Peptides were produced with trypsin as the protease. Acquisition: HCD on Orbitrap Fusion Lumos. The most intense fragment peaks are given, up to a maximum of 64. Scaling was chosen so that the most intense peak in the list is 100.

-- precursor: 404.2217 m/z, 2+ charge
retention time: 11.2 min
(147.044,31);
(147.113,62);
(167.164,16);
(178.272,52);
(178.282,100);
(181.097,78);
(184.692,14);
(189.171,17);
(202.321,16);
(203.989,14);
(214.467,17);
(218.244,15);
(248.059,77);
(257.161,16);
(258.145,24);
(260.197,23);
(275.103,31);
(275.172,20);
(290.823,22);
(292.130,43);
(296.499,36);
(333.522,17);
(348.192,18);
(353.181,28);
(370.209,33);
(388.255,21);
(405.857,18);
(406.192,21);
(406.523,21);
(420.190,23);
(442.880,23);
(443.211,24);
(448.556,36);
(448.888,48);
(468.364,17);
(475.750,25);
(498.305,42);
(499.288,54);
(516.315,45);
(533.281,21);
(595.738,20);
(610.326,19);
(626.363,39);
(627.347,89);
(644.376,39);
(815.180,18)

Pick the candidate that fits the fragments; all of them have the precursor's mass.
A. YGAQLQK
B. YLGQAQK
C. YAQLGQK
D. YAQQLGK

A, i.e. YGAQLQK. Count of matched b and y ions: 8 for A, 4 for B, 4 for C and 2 for D.

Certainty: almost certain, 98%
What each peak is: 147.113 (y1); 275.172 (y2); 388.255 (y3); 516.315 (y4); 644.376 (y6); 292.130 (b3); 420.190 (b4); 533.281 (b5); 257.161 (y2-H2O); 258.145 (y2-NH3); 498.305 (y4-H2O); 499.288 (y4-NH3); 627.347 (y6-NH3); 370.209 (int. QLQ)